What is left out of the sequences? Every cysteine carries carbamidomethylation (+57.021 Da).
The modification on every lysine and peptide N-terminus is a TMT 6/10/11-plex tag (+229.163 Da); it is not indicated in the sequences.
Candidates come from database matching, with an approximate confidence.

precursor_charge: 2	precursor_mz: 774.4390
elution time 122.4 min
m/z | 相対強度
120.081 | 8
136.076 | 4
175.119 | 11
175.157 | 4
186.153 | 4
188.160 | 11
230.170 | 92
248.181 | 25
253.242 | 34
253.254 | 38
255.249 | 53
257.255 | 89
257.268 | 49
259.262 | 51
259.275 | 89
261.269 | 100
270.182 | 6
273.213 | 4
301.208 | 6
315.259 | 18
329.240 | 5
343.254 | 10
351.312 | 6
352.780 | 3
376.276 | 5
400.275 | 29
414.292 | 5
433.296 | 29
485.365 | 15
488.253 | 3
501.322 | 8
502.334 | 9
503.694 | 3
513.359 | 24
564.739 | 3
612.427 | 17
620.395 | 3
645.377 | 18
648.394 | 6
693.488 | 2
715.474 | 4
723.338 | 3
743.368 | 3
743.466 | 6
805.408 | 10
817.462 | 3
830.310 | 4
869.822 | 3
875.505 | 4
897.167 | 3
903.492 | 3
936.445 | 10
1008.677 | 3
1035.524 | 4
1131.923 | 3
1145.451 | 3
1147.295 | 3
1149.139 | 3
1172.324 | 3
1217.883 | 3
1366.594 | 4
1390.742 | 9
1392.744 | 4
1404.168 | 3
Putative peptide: IGIVMCPDGK
Match confidence: 99%
Calculated monoisotopic mass: 1546.8617 Da; Precursor mass error: +1.1 ppm; Precursor neutral mass: 1546.863 Da
Fragment ions: 376.276 [y(1)], 433.296 [y(2)], 645.377 [y(4)], 805.408 [y(5)], 936.445 [y(6)], 1035.524 [y(7)], 343.254 [b(1)], 400.275 [b(2)], 513.359 [b(3)], 612.427 [b(4)], 743.466 [b(5)], 903.492 [b(6)], 315.259 [a(1)], 485.365 [a(3)], 715.474 [a(5)], 875.505 [a(6)], 230.170 [whole tag]

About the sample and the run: Organism: Mytilus galloprovincialis. Sample details: material: oocytes; multiplexed conditions: seawater control, DMSO 1.5 M, ethylene glycol 1.5 M, each cryoprotectant with flash freezing or monitored slow freezing; fraction: 6. Peptides were produced with trypsin as the protease. Acquired on LTQ Orbitrap Elite.